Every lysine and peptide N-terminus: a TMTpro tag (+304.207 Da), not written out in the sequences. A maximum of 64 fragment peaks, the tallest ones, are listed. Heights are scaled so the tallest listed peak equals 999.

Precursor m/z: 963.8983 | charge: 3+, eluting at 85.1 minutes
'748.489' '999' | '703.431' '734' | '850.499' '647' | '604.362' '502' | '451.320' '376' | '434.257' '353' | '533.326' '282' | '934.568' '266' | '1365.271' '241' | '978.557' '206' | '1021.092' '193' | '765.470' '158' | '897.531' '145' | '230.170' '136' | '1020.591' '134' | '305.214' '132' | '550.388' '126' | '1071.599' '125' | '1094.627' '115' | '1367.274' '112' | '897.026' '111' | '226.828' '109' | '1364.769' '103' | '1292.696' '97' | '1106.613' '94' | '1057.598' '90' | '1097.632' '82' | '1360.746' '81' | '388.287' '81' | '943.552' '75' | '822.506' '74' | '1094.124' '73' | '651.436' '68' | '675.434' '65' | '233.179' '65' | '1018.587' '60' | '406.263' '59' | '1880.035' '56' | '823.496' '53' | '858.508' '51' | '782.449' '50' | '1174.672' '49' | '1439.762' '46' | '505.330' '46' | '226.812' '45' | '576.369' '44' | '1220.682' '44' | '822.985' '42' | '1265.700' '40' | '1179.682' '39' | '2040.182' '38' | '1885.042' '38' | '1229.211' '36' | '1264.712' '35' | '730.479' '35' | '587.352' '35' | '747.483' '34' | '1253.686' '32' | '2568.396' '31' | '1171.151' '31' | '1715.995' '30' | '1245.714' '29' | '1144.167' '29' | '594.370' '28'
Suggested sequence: EVAVFPAGVADKYWPTVK
Confidence: secure, 99%
Molecular formula: C119[13C]21H216N24[15N]6O34 | Calculated mass: 2888.6622 Da | Mass error: +3.8 ppm | Bonds covered: 15 of 17 | Neutral mass: 2888.673 Da
Peak assignments:
'748.489' '999' (y4) | '703.431' '734' (b4) | '850.499' '647' (b5) | '604.362' '502' (b3) | '451.320' '376' (y1) | '434.257' '353' (b1) | '533.326' '282' (b2) | '934.568' '266' (y5) | '1365.271' '241' (unknown) | '978.557' '206' (b13^2) | '1021.092' '193' (y13^2 M+1) | '765.470' '158' (y7^2) | '897.531' '145' (b12^2 M+1) | '230.170' '136' (unknown) | '1020.591' '134' (y13^2) | '305.214' '132' (whole tag) | '550.388' '126' (y2) | '1071.599' '125' (b14^2) | '1094.627' '115' (y14^2 M+1) | '1367.274' '112' (unknown) | '897.026' '111' (b12^2) | '226.828' '109' (unknown) | '1364.769' '103' (unknown) | '1292.696' '97' (unknown) | '1106.613' '94' (unknown) | '1057.598' '90' (b8-H2O) | '1097.632' '82' (y6) | '1360.746' '81' (b11) | '388.287' '81' (unknown) | '943.552' '75' (unknown) | '822.506' '74' (a5) | '1094.124' '73' (y14^2) | '651.436' '68' (y3) | '675.434' '65' (a4) | '233.179' '65' (unknown) | '1018.587' '60' (b7) | '406.263' '59' (a1) | '1880.035' '56' (unknown) | '823.496' '53' (unknown) | '858.508' '51' (y9^2) | '782.449' '50' (KYW internal) | '1174.672' '49' (b9) | '1439.762' '46' (unknown) | '505.330' '46' (a2) | '226.812' '45' (unknown) | '576.369' '44' (a3) | '1220.682' '44' (unknown) | '822.985' '42' (y8^2) | '1265.700' '40' (unknown) | '1179.682' '39' (unknown) | '2040.182' '38' (y13) | '1885.042' '38' (unknown) | '1229.211' '36' (unknown) | '1264.712' '35' (unknown) | '730.479' '35' (y4-H2O) | '587.352' '35' (unknown) | '747.483' '34' (unknown) | '1253.686' '32' (unknown) | '2568.396' '31' (unknown) | '1171.151' '31' (unknown) | '1715.995' '30' (y9) | '1245.714' '29' (b10) | '1144.167' '29' (unknown) | '594.370' '28' (unknown)

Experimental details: Cleaved with trypsin. The instrument in this experiment was Orbitrap Fusion Lumos.